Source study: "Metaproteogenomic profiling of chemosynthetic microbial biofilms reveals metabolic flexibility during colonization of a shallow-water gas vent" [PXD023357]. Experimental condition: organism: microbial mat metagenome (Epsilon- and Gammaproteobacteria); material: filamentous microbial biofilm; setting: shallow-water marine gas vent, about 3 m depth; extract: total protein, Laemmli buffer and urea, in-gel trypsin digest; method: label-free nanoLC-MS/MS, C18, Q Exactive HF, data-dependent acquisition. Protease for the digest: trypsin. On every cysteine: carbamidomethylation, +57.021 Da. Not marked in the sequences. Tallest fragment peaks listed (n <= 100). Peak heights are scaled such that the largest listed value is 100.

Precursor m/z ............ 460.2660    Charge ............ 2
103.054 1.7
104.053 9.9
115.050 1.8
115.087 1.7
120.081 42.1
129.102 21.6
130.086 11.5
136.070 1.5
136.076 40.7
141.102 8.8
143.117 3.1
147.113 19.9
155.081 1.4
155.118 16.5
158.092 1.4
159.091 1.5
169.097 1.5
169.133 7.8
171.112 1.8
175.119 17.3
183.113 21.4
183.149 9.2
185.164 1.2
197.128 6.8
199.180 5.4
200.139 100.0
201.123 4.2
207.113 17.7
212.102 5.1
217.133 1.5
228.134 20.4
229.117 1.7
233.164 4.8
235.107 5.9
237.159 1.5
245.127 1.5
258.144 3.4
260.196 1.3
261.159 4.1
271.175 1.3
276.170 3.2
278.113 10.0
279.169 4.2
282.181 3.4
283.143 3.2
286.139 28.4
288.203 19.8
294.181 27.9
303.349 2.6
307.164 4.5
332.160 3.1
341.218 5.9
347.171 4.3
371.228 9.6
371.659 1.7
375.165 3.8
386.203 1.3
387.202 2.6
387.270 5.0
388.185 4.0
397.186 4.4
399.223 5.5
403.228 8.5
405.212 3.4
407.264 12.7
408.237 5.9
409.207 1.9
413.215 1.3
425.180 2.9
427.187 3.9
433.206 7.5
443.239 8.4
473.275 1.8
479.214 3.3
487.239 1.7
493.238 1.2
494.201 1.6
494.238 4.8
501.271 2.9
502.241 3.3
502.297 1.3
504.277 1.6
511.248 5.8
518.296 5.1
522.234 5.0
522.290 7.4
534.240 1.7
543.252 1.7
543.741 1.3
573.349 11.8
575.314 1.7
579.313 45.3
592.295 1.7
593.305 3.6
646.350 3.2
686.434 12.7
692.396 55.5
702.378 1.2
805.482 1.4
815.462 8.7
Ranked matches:
1) NILGDLFK: tentative
2) NLLGDLFK: tentative
Precursor neutral mass: 918.517 Da
Annotated peaks, taking the likeliest candidate: y1 (147.113); y2 (294.181); y3 (407.264); y4 (522.290); y5 (579.313); y6 (692.396); y7 (805.482); b2 (228.134); b3 (341.218); y1-H2O (129.102); y1-NH3 (130.086); y2-H2O (276.170); y4-H2O (504.277); a2 (200.139); LG-CO internal (143.117); LG internal (171.112); DL-CO internal (201.123); DL internal (229.117); LF-CO internal (233.164); LF internal (261.159); LGD internal (286.139); ILGD internal (399.223); GDLF internal (433.206); imm(F) (120.081)